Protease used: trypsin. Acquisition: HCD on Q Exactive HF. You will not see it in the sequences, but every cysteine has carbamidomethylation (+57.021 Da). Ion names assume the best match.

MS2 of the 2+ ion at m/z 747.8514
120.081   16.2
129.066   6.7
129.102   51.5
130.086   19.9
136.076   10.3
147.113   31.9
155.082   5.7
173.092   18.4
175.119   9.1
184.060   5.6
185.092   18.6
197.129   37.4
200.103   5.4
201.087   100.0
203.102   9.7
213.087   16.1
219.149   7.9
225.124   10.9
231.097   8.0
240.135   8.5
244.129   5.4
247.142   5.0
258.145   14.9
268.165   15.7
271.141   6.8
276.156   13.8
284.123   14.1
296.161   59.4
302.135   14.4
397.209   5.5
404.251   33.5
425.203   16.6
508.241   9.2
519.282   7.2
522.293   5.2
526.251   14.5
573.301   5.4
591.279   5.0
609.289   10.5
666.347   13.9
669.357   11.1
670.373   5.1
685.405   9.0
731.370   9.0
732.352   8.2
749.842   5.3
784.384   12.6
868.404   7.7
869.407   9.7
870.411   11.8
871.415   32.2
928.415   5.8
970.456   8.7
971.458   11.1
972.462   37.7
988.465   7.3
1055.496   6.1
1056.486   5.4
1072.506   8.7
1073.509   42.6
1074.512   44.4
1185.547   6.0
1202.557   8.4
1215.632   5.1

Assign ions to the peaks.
{"120.081": "imm. F", "129.102": "y1-H2O", "130.086": "y1-NH3", "147.113": "y1", "197.129": "a2", "225.124": "b2", "258.145": "y2-H2O", "268.165": "a3", "276.156": "y2", "284.123": "int. AET-H2O", "296.161": "b3", "302.135": "int. AET", "397.209": "a4", "404.251": "y3", "425.203": "b4", "508.241": "b5-H2O", "519.282": "y4", "526.251": "b5", "609.289": "b6-H2O", "666.347": "y5", "868.404": "y7"}

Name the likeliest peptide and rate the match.
[-17.0265]-QIAETTSDFDKEK
Confidence in the match: 99%

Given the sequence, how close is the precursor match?
The theoretical m/z is 747.8516, which gives an error of -0.2 ppm.

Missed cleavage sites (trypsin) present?
Yes; the enzyme missed 1, after K11.

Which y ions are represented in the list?
y1, y2, y3, y4, y5 and y7.

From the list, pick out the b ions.
b2, b3, b4 and b5.